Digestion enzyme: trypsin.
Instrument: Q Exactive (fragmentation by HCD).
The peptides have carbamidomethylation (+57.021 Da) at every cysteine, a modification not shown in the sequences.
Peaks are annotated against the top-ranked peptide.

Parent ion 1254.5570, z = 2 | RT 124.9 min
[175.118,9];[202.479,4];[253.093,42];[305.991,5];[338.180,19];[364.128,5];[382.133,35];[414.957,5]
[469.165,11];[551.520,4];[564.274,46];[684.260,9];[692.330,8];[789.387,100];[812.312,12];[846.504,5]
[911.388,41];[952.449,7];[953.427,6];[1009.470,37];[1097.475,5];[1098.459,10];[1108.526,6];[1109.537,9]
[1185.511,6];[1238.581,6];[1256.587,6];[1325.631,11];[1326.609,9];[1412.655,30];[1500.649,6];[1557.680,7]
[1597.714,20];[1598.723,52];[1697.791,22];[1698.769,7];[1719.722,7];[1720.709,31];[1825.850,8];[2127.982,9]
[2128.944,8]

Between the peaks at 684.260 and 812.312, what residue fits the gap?
With a residue mass of 128.059, glutamine (Q) matches the gap of 128.052.

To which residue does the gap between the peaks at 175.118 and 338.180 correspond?
A residue mass of 163.063, that of tyrosine (Y), matches the observed gap of 163.062.

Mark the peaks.
175.118: y1+ +R
338.180: y2+ +Y
564.274: y4+ +PE
692.330: y6+ +GA
789.387: y7+ +P
952.449: y8+ +Y
1009.470: y9+ +G
1108.526: y10+ +V
1597.714: y14+
253.093: b2+ +DH
382.133: b3+ +E
469.165: b4+ +S
684.260: b6+ +SQ
812.312: b7+ +Q
911.388: b8+ +V
1097.475: b9+ +W
1719.722: b15+
364.128: b3-H2O+

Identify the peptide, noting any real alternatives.
DHESSQQVWSSEVGYPGAPEYR
Match confidence: confident

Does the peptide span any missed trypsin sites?
No missed sites.

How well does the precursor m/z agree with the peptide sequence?
The m/z calculates to 1254.5567, so the error is +0.2 ppm.